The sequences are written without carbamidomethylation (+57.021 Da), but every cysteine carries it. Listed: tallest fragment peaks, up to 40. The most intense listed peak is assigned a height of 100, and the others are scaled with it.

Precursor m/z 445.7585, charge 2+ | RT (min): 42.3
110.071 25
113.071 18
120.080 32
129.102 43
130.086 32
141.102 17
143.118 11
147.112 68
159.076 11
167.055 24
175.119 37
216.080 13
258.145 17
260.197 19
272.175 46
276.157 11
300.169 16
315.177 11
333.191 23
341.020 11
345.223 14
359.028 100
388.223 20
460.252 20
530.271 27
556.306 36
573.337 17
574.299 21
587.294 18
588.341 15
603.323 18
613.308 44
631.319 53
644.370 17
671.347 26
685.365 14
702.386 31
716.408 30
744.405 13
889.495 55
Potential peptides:
- REPFTIK (0.90)
PTMs: none; Calculated mass: 889.5022 Da; Precursor mass error: +0.3 ppm; Explained intensity: 37%; Cleavages seen: 3 of 6
Interpreted peaks:
110.071 25 none
113.071 18 none
120.080 32 imm(F)
129.102 43 y1-H2O
130.086 32 y1-NH3
141.102 17 none
143.118 11 none
147.112 68 y1
159.076 11 none
167.055 24 none
175.119 37 none
216.080 13 none
258.145 17 none
260.197 19 y2
272.175 46 none
276.157 11 none
300.169 16 none
315.177 11 none
333.191 23 none
341.020 11 none
345.223 14 none
359.028 100 none
388.223 20 none
460.252 20 none
530.271 27 b4
556.306 36 none
573.337 17 none
574.299 21 none
587.294 18 none
588.341 15 y5-NH3
603.323 18 a5
613.308 44 b5-H2O
631.319 53 b5
644.370 17 none
671.347 26 none
685.365 14 none
702.386 31 none
716.408 30 a6
744.405 13 b6
889.495 55 none

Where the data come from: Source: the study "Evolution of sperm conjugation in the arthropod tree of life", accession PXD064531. The sample: organism: Cuerna striata; material: spermatostyles (pooled from several males); extract: SDS-PAGE gel slice, in-gel tryptic digest; fraction: gel slice 2. Enzyme: trypsin. The peptides were measured on Orbitrap Fusion Lumos.